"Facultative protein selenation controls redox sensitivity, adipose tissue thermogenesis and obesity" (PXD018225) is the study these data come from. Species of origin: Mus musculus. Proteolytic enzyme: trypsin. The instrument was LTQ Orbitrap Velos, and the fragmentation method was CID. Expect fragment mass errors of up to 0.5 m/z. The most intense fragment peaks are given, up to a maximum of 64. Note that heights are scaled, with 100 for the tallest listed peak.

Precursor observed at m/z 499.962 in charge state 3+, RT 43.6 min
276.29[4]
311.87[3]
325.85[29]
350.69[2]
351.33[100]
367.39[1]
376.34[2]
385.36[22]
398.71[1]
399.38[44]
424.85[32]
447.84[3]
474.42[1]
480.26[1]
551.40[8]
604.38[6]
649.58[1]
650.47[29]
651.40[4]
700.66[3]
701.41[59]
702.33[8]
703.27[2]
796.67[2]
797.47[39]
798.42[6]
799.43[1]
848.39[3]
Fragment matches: 376.34 = y1, 604.38 = y2, 701.41 = y3, 351.33 = y3++, 848.39 = y4, 424.85 = y4++, 551.40 = b3, 276.29 = b3++, 650.47 = b4, 325.85 = b4++, 797.47 = b5, 399.38 = b5++, 447.84 = b6++, 651.40 = b4 M+1, 702.33 = y3 M+1, 798.42 = b5 M+1
Peptide candidates: {"[TMT6plex]-HIAVFPC[Nethylmaleimide]K[TMT6plex]": 0.99}
Modified residues: a TMT 6/10/11-plex tag on the N-terminus, N-ethylmaleimide on C7 and a TMT 6/10/11-plex tag on K8
Calculated mass: 1496.8579 Da
Explained intensity: 90%
Source protein: Eukaryotic translation initiation factor 5B (Eif5b, Q05D44)
Residues: 1082-1089
Organism: Mus musculus